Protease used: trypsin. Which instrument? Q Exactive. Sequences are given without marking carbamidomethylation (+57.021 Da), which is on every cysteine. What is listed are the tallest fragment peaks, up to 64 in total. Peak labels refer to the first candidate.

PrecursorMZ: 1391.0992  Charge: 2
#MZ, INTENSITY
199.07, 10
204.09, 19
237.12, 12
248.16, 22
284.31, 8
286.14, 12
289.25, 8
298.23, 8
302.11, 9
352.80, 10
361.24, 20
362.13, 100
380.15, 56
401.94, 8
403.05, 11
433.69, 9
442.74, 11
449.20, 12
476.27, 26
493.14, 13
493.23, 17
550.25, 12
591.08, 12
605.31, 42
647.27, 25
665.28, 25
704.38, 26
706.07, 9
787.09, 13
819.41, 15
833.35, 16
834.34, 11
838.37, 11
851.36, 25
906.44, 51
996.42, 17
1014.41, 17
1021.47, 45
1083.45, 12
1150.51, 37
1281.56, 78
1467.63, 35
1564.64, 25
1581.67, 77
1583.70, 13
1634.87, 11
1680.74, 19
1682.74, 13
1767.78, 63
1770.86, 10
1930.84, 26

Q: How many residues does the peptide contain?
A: Residue count: 23.

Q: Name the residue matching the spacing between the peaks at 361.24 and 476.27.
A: Difference 115.03, in line with aspartate (D) (residue mass 115.03).

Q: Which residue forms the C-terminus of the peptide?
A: Lysine (K)

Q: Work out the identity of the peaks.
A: b2-H2O at 199.07, y2 at 248.16, internal LGD at 286.14, internal DW at 302.11, y3 at 361.24, b3-H2O at 362.13, b3 at 380.15, internal YLGD at 449.20, y4 at 476.27, b4 at 493.23, b5 at 550.25, y5 at 605.31, b6-H2O at 647.27, b6 at 665.28, y6 at 704.38, y7 at 819.41, b7-H2O at 833.35, b7 at 851.36, y8 at 906.44, b8-H2O at 996.42, b8 at 1014.41, y9 at 1021.47, b9-H2O at 1083.45, y10 at 1150.51, y11 at 1281.56, y12 at 1467.63, y13-NH3 at 1564.64, y13 at 1581.67, y14 at 1680.74, y15 at 1767.78, y16 at 1930.84

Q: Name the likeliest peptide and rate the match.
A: DTYLGDWYSVNWMEDSDVEDLTK (prob. 99%)